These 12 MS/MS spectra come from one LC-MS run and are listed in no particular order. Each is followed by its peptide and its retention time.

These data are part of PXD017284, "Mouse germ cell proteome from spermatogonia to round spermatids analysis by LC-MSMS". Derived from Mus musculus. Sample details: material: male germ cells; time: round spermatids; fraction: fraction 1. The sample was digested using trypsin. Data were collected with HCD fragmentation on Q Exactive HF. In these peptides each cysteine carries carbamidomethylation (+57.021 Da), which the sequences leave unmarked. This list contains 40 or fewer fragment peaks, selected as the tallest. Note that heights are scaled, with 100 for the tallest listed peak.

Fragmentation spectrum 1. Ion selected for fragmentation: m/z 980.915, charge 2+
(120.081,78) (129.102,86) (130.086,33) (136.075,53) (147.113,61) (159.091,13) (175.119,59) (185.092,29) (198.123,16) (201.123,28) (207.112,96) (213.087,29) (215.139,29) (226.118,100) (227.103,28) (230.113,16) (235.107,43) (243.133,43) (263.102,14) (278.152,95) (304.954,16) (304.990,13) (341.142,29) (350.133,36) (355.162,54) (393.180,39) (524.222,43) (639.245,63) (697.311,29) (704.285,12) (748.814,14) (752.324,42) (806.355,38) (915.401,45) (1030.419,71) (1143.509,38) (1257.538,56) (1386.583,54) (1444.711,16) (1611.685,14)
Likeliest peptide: SFDPQENLDYLDMDMK, probability 99%
Interpreted peaks:
147.113: y1
278.152: y2
393.180: y3
524.222: y4
639.245: y5
752.324: y6
915.401: y7
1030.419: y8
1143.509: y9
1257.538: y10
1386.583: y11
1611.685: y13
806.355: y13^2
235.107: b2
350.133: b3
704.285: b6
129.102: y1-H2O
130.086: y1-NH3
748.814: y12-H2O^2
207.112: a2
185.092: DP-CO internal
198.123: PQ-CO internal
213.087: DP internal
226.118: PQ internal
263.102: FD internal
341.142: DPQ internal
355.162: PQE internal
697.311: PQENLD internal
120.081: immonium F
136.075: immonium Y
Elution time: 77.0 minutes

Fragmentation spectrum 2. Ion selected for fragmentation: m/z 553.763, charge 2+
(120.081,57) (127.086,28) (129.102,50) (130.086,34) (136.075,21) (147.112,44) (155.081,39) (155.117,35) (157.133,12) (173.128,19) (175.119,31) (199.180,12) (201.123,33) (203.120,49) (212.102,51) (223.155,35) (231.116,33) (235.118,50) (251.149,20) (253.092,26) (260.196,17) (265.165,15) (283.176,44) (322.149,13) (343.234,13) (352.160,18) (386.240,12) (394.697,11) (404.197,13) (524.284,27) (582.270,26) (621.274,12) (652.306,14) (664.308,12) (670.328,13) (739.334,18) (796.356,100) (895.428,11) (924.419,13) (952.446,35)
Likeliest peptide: GPGVGSGFSGER, probability 99%
Interpreted peaks:
175.119: y1
652.306: y6
739.334: y7
796.356: y8
895.428: y9
952.446: y10
155.081: b2
212.102: b3
127.086: a2
120.081: immonium F
Elution time: 25.6 minutes

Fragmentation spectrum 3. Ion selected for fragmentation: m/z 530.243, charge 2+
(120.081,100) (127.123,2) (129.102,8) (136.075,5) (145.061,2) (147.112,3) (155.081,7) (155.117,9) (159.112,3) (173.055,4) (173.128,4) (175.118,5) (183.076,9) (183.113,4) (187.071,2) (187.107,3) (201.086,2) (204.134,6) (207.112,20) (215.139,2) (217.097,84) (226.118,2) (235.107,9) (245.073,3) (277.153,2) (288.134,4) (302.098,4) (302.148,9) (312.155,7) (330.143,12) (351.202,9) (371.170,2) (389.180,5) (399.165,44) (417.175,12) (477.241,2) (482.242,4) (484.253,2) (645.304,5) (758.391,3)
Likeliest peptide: DGELYMFGK, probability 99%
Interpreted peaks:
147.112: y1
204.134: y2
351.202: y3
482.242: y4
645.304: y5
758.391: y6
173.055: b2
302.098: b3
129.102: y1-H2O
187.107: y2-NH3
145.061: a2
120.081: immonium F
136.075: immonium Y
Elution time: 59.6 minutes

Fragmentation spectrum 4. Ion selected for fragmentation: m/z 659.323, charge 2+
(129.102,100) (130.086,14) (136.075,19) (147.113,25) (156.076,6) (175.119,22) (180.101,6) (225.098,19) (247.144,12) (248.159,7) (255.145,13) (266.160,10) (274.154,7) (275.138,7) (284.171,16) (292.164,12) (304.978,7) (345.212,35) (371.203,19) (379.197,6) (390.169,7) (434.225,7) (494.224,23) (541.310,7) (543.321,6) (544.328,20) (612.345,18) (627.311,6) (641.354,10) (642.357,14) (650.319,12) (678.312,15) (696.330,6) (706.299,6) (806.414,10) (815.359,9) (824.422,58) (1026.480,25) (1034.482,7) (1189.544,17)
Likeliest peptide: KYSDPDAGLSHK, probability 99%
Interpreted peaks:
147.113: y1
284.171: y2
371.203: y3
541.310: y5
612.345: y6
824.422: y8
1026.480: y10
1189.544: y11
292.164: b2
379.197: b3
494.224: b4
706.299: b6
1034.482: b10
129.102: y1-H2O
130.086: y1-NH3
266.160: y2-H2O
806.414: y8-H2O
274.154: b2-H2O
275.138: b2-NH3
678.312: a6
650.319: parent-H2O^2
225.098: SH internal
136.075: immonium Y
Elution time: 15.3 minutes

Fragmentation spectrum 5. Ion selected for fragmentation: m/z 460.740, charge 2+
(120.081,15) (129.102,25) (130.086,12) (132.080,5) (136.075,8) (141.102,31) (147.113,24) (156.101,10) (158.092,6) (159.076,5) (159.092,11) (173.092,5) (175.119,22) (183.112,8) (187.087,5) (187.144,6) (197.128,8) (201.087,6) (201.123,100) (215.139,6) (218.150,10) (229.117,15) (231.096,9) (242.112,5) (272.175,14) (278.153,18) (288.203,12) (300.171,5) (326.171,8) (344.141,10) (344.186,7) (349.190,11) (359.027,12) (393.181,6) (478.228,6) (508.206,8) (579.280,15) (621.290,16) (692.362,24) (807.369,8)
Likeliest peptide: DILTEMAK, probability 99%
Interpreted peaks:
147.113: y1
218.150: y2
349.190: y3
478.228: y4
579.280: y5
692.362: y6
229.117: b2
129.102: y1-H2O
130.086: y1-NH3
201.123: a2
187.144: LT-CO internal
197.128: LT-H2O internal
215.139: LT internal
231.096: TE internal
Elution time: 54.0 minutes

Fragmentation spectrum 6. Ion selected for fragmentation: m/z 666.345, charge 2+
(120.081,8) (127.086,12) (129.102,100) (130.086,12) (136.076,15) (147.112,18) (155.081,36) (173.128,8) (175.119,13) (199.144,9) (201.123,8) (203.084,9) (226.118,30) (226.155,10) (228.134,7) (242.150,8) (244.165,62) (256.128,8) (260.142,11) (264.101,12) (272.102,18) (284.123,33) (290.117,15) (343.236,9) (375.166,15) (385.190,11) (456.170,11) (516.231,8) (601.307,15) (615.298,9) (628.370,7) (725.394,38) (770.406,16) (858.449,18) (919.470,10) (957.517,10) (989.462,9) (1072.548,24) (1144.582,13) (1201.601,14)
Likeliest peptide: MKDVTEGIDVPK, probability 99%
Interpreted peaks:
147.112: y1
244.165: y2
343.236: y3
628.370: y6
858.449: y8
957.517: y9
1072.548: y10
260.142: b2
375.166: b3
989.462: b9
129.102: y1-H2O
130.086: y1-NH3
226.155: y2-H2O
Elution time: 38.1 minutes

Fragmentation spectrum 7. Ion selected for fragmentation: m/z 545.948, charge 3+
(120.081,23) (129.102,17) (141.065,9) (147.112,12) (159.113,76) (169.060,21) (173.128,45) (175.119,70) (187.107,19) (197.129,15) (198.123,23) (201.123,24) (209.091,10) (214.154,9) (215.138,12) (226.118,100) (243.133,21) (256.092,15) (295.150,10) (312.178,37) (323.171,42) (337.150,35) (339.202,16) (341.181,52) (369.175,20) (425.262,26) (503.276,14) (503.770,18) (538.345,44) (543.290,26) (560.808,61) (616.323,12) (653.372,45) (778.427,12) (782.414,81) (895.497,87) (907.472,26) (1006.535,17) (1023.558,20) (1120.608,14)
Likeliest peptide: EGSLEPQIEDLIHR, probability 99%
Interpreted peaks:
175.119: y1
312.178: y2
425.262: y3
538.345: y4
653.372: y5
782.414: y6
895.497: y7
1023.558: y8
1120.608: y9
560.808: y9^2
295.150: y2-NH3
1006.535: y8-NH3
503.276: y8-H2O^2
503.770: y8-NH3^2
616.323: y10-H2O^2
169.060: b2-H2O
256.092: b3-H2O
369.175: b4-H2O
173.128: SL-CO internal
198.123: PQ-CO internal
201.123: SL internal
215.138: LE-CO internal
226.118: PQ internal
243.133: LE internal
339.202: PQI internal
Elution time: 68.0 minutes

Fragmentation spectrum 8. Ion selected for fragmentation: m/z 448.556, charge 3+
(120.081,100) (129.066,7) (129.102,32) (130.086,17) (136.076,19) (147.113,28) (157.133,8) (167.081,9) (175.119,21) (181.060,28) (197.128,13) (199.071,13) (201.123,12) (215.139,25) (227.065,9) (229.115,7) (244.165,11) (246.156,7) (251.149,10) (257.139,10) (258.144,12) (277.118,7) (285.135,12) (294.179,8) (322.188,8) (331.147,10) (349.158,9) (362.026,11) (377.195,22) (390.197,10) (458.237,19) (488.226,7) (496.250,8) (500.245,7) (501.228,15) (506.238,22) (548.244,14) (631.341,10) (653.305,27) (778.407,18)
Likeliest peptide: EDAIHFLQNEK, probability 99%
Interpreted peaks:
147.113: y1
390.197: y3
631.341: y5
778.407: y6
458.237: y7^2
129.102: y1-H2O
130.086: y1-NH3
258.144: y2-H2O
500.245: y4-H2O
501.228: y4-NH3
227.065: b2-H2O
548.244: b5-H2O
251.149: IH internal
257.139: HF-CO internal
285.135: HF internal
322.188: AIH internal
120.081: immonium F
Elution time: 48.6 minutes

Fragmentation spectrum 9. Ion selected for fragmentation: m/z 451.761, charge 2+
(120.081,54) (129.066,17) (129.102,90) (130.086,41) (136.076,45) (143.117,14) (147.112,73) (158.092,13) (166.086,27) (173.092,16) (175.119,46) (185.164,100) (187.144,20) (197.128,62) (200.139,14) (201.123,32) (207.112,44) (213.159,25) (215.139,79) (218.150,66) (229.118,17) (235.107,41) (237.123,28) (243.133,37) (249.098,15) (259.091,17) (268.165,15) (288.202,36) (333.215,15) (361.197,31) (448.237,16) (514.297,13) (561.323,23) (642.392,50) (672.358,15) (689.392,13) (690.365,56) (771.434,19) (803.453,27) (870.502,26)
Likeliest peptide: VLELDSVK, probability 99%
Interpreted peaks:
147.112: y1
333.215: y3
448.237: y4
561.323: y5
690.365: y6
803.453: y7
213.159: b2
129.102: y1-H2O
130.086: y1-NH3
672.358: y6-H2O
185.164: a2
Elution time: 40.8 minutes

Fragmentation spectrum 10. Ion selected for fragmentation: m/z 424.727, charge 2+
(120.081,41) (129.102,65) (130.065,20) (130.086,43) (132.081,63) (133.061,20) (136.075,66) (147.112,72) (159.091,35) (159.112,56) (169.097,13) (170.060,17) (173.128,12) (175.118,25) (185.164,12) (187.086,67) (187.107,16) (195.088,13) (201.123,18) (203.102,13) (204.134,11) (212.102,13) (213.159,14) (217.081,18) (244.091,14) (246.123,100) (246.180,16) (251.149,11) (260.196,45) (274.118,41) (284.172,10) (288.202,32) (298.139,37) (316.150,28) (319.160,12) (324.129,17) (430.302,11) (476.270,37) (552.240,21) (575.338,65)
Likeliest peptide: SWVSEIK, probability 99%
Interpreted peaks:
147.112: y1
260.196: y2
476.270: y4
575.338: y5
274.118: b2
129.102: y1-H2O
130.086: y1-NH3
246.123: a2
298.139: VSE-H2O internal
316.150: VSE internal
159.091: immonium W
Elution time: 44.8 minutes

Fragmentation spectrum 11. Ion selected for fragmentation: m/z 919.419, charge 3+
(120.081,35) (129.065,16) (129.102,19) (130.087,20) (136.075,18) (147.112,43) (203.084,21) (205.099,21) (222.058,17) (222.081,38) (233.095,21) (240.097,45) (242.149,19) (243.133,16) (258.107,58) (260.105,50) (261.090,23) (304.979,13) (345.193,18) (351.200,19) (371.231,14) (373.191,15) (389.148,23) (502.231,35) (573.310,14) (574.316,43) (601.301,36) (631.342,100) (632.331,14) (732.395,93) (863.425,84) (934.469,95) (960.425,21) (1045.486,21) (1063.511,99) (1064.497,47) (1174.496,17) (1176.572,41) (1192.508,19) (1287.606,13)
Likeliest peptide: MAGIEVTEEMTMEQLEAMTGGEQLK, probability 99%
Interpreted peaks:
147.112: y1
574.316: y5
631.342: y6
732.395: y7
863.425: y8
934.469: y9
1063.511: y10
1176.572: y11
203.084: b2
260.105: b3
373.191: b4
502.231: b5
601.301: b6
960.425: b9
1192.508: b11
129.102: y1-H2O
130.087: y1-NH3
371.231: y3-NH3
1045.486: y10-H2O
1287.606: y12-NH3
1174.496: b11-H2O
345.193: a4
129.065: AG internal
205.099: MT-CO internal
233.095: MT internal
240.097: EQ-H2O internal
242.149: QL internal
243.133: IE internal
258.107: EQ internal
261.090: EM internal
389.148: MEQ internal
Elution time: 84.7 minutes

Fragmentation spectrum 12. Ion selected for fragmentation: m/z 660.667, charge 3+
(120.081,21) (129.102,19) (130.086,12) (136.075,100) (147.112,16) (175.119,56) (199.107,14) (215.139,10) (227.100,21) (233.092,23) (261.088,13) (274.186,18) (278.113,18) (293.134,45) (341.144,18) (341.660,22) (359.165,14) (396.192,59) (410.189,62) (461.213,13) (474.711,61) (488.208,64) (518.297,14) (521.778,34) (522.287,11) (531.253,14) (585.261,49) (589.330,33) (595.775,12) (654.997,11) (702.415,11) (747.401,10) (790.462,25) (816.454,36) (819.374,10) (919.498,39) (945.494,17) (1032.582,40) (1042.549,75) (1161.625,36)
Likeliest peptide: SRDEPPHELENQFILR, probability 99%
Interpreted peaks:
175.119: y1
790.462: y6
919.498: y7
1032.582: y8
1161.625: y9
359.165: b3
488.208: b4
585.261: b5
293.134: b5^2
341.660: b6^2
819.374: b7
410.189: b7^2
474.711: b8^2
531.253: b9^2
595.775: b10^2
654.997: parent-NH3^3
199.107: EP-CO internal
227.100: EP internal
461.213: EPPH internal
120.081: immonium F
Elution time: 50.3 minutes